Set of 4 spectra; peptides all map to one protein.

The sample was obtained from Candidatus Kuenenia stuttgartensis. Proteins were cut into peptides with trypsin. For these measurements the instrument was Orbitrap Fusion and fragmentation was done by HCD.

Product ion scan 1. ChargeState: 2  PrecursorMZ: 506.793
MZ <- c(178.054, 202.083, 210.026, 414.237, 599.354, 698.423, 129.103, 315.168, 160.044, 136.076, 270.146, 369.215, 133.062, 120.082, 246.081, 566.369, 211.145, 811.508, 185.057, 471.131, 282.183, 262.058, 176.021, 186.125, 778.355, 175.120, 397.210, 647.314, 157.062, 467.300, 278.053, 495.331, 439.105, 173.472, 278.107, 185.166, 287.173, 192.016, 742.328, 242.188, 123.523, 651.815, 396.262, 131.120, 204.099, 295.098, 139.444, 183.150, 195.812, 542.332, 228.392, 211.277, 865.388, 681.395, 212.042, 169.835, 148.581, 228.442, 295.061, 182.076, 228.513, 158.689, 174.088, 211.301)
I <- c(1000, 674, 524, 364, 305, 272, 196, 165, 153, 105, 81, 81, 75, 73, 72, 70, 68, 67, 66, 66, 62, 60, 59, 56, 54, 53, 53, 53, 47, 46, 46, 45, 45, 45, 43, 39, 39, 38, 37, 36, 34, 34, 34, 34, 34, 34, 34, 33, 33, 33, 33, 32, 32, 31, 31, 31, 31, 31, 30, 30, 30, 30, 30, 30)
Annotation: 133.062 y1; 204.099 y2; 542.332 y5; 698.423 y7; 811.508 y8; 202.083 b2; 315.168 b3; 414.237 b4; 599.354 b6; 681.395 y7-NH3; 185.057 b2-NH3; 397.210 b4-NH3; 174.088 a2; 287.173 a3; 282.183 internal-PIA; 396.262 internal-GKPI
Peptide candidates:
* SNIVGKPIAN - 0.99

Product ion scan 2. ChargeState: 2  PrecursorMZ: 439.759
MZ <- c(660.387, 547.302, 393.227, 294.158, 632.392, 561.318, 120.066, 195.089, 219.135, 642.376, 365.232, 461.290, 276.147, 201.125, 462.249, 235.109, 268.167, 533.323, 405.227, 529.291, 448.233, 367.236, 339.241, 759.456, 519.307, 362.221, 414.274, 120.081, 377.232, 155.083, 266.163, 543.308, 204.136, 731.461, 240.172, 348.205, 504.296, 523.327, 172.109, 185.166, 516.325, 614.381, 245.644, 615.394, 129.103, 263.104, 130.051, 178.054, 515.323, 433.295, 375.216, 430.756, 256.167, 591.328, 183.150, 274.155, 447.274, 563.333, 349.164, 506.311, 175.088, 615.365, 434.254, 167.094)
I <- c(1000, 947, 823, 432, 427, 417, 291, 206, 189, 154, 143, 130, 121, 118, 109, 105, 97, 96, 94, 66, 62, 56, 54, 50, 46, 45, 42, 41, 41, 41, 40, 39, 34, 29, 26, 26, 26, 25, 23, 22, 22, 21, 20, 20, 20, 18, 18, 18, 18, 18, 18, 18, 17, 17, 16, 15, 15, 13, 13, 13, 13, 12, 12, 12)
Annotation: 120.066 y1; 219.135 y2; 195.089 b2; 294.158 b3; 393.227 b4; 245.644 b5 2+; 547.302 b6; 274.155 b6 2+; 660.387 b7; 759.456 b8; 201.125 y2-H2O; 276.147 b3-H2O; 375.216 b4-H2O; 529.291 b6-H2O; 642.376 b7-H2O; 167.094 a2; 266.163 a3; 365.232 a4; 519.307 a6; 632.392 a7; 731.461 a8; 430.756 precursor-H2O 2+; 155.083 internal-PG; 256.167 internal-GVV; 268.167 internal-PGL; 367.236 internal-VPGL
Peptide candidates:
* HGVVPGLVT - 0.99

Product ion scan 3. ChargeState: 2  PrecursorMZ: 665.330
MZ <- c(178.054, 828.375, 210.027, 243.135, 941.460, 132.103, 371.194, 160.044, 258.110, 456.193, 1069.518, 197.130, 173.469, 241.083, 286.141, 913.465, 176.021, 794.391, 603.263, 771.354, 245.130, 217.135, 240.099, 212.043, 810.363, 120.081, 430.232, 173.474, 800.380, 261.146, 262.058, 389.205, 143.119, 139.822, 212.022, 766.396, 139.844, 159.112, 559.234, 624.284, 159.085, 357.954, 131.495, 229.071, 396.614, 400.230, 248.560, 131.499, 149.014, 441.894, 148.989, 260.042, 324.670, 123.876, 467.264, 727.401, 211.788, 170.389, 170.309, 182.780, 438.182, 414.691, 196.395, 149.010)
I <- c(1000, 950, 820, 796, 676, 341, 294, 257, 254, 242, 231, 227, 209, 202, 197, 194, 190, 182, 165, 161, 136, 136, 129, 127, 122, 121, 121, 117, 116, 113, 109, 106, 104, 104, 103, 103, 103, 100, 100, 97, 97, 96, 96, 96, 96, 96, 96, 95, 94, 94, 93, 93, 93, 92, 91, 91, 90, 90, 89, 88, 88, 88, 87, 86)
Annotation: 132.103 y1; 261.146 y2; 389.205 y3; 727.401 y7; 245.130 b2; 603.263 b5; 771.354 b7; 828.375 b8; 941.460 b9; 1069.518 b10; 243.135 y2-H2O; 371.194 y3-H2O; 810.363 b8-H2O; 217.135 a2; 800.380 a8; 913.465 a9; 456.193 internal-PPC[+57.0215]T; 467.264 internal-PAGIQ; 624.284 internal-PPC[+57.0215]TPA; 120.081 imm(F)
Peptide candidates:
* FPPC[+57.0215]TPAGIQEL - 0.99

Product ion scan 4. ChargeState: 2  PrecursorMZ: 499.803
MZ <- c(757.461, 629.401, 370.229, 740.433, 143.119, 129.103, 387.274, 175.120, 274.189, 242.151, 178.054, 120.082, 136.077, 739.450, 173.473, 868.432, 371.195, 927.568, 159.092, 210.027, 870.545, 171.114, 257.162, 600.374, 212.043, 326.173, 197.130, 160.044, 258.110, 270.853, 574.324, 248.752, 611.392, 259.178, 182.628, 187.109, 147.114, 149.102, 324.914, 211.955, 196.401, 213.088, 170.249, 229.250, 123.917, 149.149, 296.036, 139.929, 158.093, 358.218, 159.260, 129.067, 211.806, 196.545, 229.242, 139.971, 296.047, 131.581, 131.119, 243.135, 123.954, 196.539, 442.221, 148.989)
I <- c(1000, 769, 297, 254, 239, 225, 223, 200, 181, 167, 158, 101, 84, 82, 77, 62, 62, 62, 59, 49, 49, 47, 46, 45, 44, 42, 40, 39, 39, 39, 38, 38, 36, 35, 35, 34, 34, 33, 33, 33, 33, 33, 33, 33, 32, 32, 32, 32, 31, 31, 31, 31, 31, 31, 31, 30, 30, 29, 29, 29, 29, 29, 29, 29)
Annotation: 175.120 y1; 274.189 y2; 387.274 y3; 629.401 y5; 757.461 y6; 870.545 y7; 927.568 y8; 129.067 b2; 242.151 b3; 158.093 y1-NH3; 257.162 y2-NH3; 611.392 y5-H2O; 739.450 y6-H2O; 740.433 y6-NH3; 370.229 y6-H2O 2+; 143.119 internal-GI-CO; 171.114 internal-GI; 243.135 internal-EL; 258.110 internal-QE; 371.195 internal-IQE
Peptide candidates:
* AGIQELIVR - 0.99

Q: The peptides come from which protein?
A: Bifunctional protein FolD (folD, Q1Q648, Kuenenia stuttgartiensis).

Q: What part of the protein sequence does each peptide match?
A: HGVVPGLVT (30-38), FPPCTPAGIQEL (140-151), AGIQELIVR (146-154), SNIVGKPIAN (170-179).

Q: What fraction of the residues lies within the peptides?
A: 34/303 residues (11%).